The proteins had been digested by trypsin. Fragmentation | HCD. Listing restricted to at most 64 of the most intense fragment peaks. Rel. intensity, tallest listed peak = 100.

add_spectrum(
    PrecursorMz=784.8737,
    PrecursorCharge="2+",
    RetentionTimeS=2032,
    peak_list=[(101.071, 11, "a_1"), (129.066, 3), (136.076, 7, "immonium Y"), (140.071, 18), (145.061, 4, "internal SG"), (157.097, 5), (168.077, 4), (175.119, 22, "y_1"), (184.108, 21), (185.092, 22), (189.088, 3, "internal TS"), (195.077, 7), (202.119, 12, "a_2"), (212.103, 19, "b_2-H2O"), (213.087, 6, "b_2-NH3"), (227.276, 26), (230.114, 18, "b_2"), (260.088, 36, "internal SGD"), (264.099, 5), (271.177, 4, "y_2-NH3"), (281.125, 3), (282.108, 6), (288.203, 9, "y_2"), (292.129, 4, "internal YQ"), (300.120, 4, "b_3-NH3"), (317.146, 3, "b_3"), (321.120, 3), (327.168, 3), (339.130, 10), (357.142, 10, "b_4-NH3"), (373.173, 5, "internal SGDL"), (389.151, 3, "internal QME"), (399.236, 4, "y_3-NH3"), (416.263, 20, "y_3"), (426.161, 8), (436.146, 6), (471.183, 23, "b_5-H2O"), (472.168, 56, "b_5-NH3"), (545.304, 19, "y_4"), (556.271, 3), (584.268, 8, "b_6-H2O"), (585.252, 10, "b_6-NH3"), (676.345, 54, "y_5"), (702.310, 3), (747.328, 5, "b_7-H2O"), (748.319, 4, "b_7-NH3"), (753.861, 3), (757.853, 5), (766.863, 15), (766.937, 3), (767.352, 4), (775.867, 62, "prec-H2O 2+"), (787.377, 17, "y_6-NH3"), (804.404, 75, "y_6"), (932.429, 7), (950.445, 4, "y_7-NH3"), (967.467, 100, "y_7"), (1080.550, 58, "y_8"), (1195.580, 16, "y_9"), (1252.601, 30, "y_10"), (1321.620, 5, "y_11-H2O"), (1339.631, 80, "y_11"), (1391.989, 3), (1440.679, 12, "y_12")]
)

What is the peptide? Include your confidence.
QTSGDLYQMEQIR (0.99)

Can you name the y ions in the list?
y1, y2, y3, y4, y5, y6, y7, y8, y9, y10, y11 and y12.

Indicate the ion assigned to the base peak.
The peak at m/z 967.467 comes from y_7, that is, the last 7 residues (YQMEQIR), charge 1+.